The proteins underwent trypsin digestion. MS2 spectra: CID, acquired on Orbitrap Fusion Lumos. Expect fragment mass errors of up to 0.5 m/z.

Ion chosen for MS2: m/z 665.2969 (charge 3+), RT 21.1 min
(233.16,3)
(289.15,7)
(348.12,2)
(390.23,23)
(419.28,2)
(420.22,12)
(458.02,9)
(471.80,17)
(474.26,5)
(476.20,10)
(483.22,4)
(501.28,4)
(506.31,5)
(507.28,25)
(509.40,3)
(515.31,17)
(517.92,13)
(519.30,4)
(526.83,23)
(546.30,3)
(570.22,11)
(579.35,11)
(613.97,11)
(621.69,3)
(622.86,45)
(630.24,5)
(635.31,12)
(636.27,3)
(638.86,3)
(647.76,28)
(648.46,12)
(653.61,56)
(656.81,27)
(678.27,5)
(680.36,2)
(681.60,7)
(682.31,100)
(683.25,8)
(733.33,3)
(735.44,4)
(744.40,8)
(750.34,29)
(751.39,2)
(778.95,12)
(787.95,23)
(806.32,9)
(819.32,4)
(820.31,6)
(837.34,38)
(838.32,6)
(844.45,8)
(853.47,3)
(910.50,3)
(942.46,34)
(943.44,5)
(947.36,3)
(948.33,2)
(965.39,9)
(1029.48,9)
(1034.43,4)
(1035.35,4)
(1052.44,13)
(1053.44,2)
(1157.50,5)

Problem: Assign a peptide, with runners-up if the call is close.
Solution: (+229.16)-DSSYPYSQSDQSMNR
Posterior probability: 99%

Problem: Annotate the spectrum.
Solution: 682.31 b4+; 622.86 b9++; 837.34 y7+; 942.46 b6+; 750.34 y6+; 647.76 y11-H2O++; 656.81 y11++; 507.28 y4+; 390.23 b5++; 787.95 b12++; 526.83 y9++; 515.31 b7++; 471.80 b6++; 517.92 y9-H2O++; 1052.44 y9+; 778.95 b12-H2O++; 635.31 y5+; 420.22 y3+; 570.22 b8-H2O++; 613.97 b9-H2O++; 579.35 b8++; 965.39 y8+; 1029.48 b7+; 844.45 b13-H2O++; 744.40 b11++; 683.25 b4+ M+1; 289.15 y2+; 838.32 y7+ M+1; 820.31 y7-NH3+; 1157.50 b8+; 506.31 b7-H2O++; 943.44 b6+ M+1; 483.22 y8++; 501.28 b3-H2O+; 819.32 y7-H2O+; 735.44 b11-H2O++; 519.30 b3+; 1034.43 y9-H2O+; 636.27 y5+ M+1; 733.33 y6-NH3+; 910.50 b14++; 947.36 y8-H2O+; 853.47 b13++; 1053.44 y9+ M+1; 419.28 y7++; 680.36 b10++

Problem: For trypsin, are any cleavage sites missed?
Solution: Missed sites: 0.

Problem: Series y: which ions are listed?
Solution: y2, y3, y4, y5, y6, y7, y8, y9 and y11.